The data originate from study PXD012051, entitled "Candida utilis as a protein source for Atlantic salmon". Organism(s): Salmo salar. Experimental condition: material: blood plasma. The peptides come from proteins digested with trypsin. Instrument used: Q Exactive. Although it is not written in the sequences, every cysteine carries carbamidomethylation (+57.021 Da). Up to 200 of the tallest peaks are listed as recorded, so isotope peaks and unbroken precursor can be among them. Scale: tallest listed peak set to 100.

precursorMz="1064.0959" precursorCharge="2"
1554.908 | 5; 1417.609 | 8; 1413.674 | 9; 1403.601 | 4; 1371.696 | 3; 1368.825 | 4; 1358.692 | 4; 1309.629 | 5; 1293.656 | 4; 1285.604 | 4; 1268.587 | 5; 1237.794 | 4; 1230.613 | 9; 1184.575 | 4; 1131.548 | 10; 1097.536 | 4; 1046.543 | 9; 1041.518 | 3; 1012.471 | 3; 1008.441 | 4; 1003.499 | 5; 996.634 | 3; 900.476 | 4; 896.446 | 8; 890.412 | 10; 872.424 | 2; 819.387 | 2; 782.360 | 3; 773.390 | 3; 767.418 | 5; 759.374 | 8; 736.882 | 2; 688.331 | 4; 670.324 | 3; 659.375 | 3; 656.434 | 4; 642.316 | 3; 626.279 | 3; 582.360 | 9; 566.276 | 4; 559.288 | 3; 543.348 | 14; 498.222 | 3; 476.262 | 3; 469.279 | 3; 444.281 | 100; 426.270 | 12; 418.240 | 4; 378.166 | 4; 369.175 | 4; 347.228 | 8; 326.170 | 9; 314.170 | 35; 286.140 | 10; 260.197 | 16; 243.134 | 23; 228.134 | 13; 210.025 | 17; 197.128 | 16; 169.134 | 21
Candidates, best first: {"IEAMKDAMLQVQLLVPSIK": "confident"}
Calculated mass: 2126.1843 Da
Mass error: -3.3 ppm
Intensity explained: 66%
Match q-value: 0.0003
Precursor neutral mass: 2126.177 Da
Fragment ions: 169.13 int. VP-CO; 197.13 int. VP; 228.13 int. QV; 243.13 b2; 260.20 y2; 314.17 b3; 347.23 y3; 426.27 y4-H2O; 444.28 y4; 469.28 int. LQVQ; 543.35 y5; 566.28 b10++; 656.43 y6; 670.32 b6-H2O; 688.33 b6; 759.37 b7; 890.41 b8; 996.63 y9; 1003.50 b9; 1131.55 b10; 1230.61 b11; 1237.79 y11; 1358.69 b12; 1368.83 y12; 1554.91 y14